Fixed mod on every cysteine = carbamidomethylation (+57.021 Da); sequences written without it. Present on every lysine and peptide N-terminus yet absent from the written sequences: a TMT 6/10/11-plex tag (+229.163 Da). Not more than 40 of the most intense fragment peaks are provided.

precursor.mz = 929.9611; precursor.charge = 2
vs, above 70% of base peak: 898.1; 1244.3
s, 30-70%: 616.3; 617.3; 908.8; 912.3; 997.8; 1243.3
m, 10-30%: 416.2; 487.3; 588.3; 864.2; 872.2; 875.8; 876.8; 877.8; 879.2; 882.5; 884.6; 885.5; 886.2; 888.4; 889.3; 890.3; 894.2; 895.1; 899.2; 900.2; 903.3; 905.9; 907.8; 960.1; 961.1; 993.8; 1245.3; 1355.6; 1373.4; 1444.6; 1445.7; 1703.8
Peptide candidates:
  WAEPGEPICVVCGR, probability 0.90
Modified residues: only the fixed ones; Formula: C78[13C]4H128N21[15N]O23S2; Precursor error: +0.4 ppm; Share of listed intensity explained: 19%; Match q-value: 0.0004; Organism: Homo sapiens; Precursor neutral mass: 1857.908 Da; Residues the ladder does not order: P4-R14
Labelled peaks:
* 1243.3 = y11
* 416.2 = b1
* 487.3 = b2
* 616.3 = b3
* 1355.6 = y12-NH3
* 588.3 = a3

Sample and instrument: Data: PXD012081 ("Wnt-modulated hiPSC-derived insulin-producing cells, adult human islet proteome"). Sampled organism(s): Homo sapiens. The peptides come from proteins digested with trypsin. Precursors were fragmented using CID; instrument: Orbitrap Fusion. The fragment scans are low resolution (about ±0.5 m/z).